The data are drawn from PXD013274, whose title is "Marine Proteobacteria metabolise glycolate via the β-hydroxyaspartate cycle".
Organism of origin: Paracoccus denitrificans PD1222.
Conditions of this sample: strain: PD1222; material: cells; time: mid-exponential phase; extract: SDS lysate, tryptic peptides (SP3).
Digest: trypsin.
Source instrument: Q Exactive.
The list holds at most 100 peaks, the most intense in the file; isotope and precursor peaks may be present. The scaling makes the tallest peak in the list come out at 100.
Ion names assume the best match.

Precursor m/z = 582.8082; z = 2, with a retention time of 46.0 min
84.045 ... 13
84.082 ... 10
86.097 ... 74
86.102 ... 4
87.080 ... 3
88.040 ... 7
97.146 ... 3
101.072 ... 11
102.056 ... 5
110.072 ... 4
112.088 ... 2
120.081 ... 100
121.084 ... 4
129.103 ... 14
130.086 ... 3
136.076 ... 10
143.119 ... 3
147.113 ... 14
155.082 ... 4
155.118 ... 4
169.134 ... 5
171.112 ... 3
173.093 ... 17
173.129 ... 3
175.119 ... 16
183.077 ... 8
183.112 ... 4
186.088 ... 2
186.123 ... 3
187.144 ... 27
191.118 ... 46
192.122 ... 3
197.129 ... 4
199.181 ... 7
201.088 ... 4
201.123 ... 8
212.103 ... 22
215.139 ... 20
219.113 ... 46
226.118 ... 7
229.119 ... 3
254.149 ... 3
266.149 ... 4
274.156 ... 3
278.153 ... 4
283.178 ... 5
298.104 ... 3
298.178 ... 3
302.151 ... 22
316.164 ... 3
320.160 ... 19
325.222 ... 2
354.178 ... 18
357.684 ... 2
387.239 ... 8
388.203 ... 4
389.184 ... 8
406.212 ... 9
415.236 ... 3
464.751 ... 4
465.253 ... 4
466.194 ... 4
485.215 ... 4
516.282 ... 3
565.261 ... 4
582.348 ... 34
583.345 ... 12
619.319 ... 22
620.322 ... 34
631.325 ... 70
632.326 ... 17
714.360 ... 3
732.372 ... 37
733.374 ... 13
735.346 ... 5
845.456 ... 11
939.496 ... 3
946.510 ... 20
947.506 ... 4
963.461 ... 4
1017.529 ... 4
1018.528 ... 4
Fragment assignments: 147.113 is y1, 278.153 is y2, 406.212 is y3, 631.325 is y5, 316.164 is y5^2+, 732.372 is y6, 845.456 is y7, 946.510 is y8, 1017.529 is y9, 219.113 is b2, 320.160 is b3, 129.103 is y1-H2O, 130.086 is y1-NH3, 388.203 is y3-H2O, 389.184 is y3-NH3, 714.360 is y6-H2O, 357.684 is y6-H2O^2+, 464.751 is y8-H2O^2+, 302.151 is b3-H2O, 415.236 is b4-H2O, 516.282 is b5-H2O, 191.118 is a2, 155.082 is AT-H2O internal, 173.093 is AT internal, 187.144 is TL-CO internal, 197.129 is TL-H2O internal, 215.139 is TL internal, 226.118 is PQ internal, 354.178 is PQQ internal, 485.215 is PQQM internal, 84.045 is imm(Q-NH3), 84.082 is imm(K-NH3), 86.097 is imm(L/I), 101.072 is imm(Q), 120.081 is imm(F), 121.084 is imm(F) iso1, 192.122 is a2 iso1, 465.253 is y8-H2O^2+ iso1, 632.326 is y5 iso1, 733.374 is y6 iso1, 947.506 is y8 iso1, 1018.528 is y9 iso1
Assignment: FATLTPQQMK, very strong
Modified residues: none | Explained intensity: 71% | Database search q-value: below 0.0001 | From protein: Two component transcriptional regulator, LuxR family (Pden_2354, A1B4K0) | Position in protein: 170-179 | Order taken from the database: P6-Q7